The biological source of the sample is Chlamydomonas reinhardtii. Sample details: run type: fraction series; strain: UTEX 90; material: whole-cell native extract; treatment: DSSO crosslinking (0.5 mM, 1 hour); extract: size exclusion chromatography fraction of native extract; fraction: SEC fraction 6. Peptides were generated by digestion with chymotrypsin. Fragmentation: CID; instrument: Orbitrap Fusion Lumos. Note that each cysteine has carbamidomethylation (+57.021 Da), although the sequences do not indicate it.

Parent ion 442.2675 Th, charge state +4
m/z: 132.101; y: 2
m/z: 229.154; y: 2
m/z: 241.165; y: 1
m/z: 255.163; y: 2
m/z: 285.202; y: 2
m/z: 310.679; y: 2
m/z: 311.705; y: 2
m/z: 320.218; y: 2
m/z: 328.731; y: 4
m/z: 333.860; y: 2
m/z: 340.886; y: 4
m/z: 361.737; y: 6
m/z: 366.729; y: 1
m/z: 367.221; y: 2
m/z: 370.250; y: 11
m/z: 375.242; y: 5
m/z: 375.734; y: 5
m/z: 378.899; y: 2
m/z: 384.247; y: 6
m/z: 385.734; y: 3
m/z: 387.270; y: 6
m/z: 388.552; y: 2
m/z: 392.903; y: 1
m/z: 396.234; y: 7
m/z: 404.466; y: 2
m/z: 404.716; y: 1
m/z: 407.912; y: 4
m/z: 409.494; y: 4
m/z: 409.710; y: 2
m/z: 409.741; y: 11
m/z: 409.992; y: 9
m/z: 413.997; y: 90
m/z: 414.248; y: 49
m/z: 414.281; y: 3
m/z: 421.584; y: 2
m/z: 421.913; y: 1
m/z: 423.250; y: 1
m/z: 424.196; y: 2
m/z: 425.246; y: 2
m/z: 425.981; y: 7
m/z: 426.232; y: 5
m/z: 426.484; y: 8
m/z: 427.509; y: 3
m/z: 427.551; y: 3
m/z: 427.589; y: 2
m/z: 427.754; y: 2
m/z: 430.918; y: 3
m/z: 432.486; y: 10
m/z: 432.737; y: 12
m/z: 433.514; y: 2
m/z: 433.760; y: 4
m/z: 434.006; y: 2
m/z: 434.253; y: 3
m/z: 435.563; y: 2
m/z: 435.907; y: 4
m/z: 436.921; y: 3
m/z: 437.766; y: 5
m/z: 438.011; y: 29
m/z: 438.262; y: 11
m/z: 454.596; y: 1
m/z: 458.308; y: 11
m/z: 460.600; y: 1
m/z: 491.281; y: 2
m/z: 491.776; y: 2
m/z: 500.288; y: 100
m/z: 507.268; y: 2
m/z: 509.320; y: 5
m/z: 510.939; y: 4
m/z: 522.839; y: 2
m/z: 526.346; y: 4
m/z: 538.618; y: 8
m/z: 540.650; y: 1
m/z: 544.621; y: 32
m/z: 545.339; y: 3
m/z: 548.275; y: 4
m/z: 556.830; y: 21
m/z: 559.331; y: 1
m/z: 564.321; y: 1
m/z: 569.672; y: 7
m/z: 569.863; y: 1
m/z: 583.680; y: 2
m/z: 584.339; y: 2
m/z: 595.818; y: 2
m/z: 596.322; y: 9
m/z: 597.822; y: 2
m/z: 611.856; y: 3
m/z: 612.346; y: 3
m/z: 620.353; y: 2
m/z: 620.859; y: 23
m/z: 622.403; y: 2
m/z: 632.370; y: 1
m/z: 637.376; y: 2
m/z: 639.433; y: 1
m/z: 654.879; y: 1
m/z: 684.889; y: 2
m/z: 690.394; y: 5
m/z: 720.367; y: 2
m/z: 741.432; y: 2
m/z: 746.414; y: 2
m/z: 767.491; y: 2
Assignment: RKLQQLPRNSSAVRL - secure, 99%
PTMs: none
Elemental formula: C75H136N28O21
Precursor error: -1.5 ppm
Backbone bonds with an ion: 11 of 14
Source protein: Small ribosomal subunit protein uS14c (rps14, Q9GGE2)
Protein positions: 45-59
Protein's organism: Chlamydomonas reinhardtii
Precursor neutral mass: 1765.041 Da
Specificity: one end was not made by the enzyme
Residues whose order the peaks leave open: R1-K2, P7-R8, V13-R14
Explained peaks: y1 at 132.101 | b4-NH3++ at 255.163 | b2 at 285.202 | y9+++ at 333.860 | b8+++ at 340.886 | b6-H2O++ at 375.242 | b6-NH3++ at 375.734 | b9+++ at 378.899 | b6++ at 384.247 | y3 at 387.270 | b10+++ at 407.912 | internal-SAVR at 414.248 | b11+++ at 436.921 | precursor-H2O++++ at 437.766 | precursor-NH3++++ at 438.011 | precursor-NH3++++ 13C at 438.262 | y4 at 458.308 | b12+++ at 460.600 | y9-H2O++ at 491.281 | y9-NH3++ at 491.776 | y9++ at 500.288 | b4-NH3 at 509.320 | b4 at 526.346 | y5 at 545.339 | y10++ at 556.830 | b9-NH3++ at 559.331 | y11-H2O++ at 611.856 | y11-NH3++ at 612.346 | y11++ at 620.859 | y6 at 632.370 | b5-NH3 at 637.376 | b11++ at 654.879 | y12++ at 684.889 | b12++ at 690.394 | y13++ at 741.432 | y7 at 746.414 | b6 at 767.491